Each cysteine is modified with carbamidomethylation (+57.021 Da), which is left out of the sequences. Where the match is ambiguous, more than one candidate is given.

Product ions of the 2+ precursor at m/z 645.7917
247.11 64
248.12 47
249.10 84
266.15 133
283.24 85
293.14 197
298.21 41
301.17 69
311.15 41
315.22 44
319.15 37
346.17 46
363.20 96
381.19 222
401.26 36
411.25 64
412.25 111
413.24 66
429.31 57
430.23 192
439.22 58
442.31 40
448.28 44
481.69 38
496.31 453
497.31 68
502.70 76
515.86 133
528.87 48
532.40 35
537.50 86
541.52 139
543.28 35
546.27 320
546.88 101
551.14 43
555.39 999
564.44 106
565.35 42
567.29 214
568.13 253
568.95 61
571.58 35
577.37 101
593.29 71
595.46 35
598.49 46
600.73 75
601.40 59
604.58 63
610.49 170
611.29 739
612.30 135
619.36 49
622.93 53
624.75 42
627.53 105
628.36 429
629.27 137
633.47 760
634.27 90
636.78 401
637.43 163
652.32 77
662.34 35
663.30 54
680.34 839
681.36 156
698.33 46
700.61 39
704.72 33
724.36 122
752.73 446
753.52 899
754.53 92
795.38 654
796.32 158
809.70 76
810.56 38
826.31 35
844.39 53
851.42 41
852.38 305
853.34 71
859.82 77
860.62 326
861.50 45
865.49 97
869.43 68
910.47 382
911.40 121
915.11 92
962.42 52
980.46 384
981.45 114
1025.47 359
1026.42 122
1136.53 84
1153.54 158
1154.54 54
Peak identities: 311.15 (y(2)), 439.22 (y(3)), 496.31 (y(4)), 611.29 (y(5)), 724.36 (y(6)), 910.47 (y(7)), 1025.47 (y(8)), 1153.54 (y(9)), 577.37 (y(9)++), 266.15 (b(2)), 381.19 (b(3)), 567.29 (b(4)), 680.34 (b(5)), 795.38 (b(6)), 852.38 (b(7)), 980.46 (b(8)), 555.39 (b(9)++), 293.14 (y(2)-H2O), 593.29 (y(5)-H2O), 1136.53 (y(9)-NH3), 249.10 (b(2)-NH3), 363.20 (b(3)-H2O), 662.34 (b(5)-H2O), 663.30 (b(5)-NH3), 962.42 (b(8)-H2O), 652.32 (a(5)), 636.78 (p-H2O++), 497.31 (y(4) 13C), 612.30 (y(5) 13C), 681.36 (b(5) 13C), 796.32 (b(6) 13C), 853.34 (b(7) 13C), 911.40 (y(7) 13C), 981.45 (b(8) 13C), 1026.42 (y(8) 13C), 1154.54 (y(9) 13C)
Call: HQDWLN[Deamidated]GKEY - almost certain, 99%
Modifications: deamidation on N6
Monoisotopic mass: 1289.5677 Da
Matched intensity: 53%
Bonds covered: 9 of 9
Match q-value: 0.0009
Measured neutral mass: 1289.569 Da
Order not shown by the fragments: none

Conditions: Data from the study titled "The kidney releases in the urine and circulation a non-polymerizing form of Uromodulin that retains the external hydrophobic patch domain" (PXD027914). Sample species: Homo sapiens. Protein digestion was performed with chymotrypsin. Peptides were fragmented with CID. Fragment masses are of low resolution, good to about 0.5 m/z.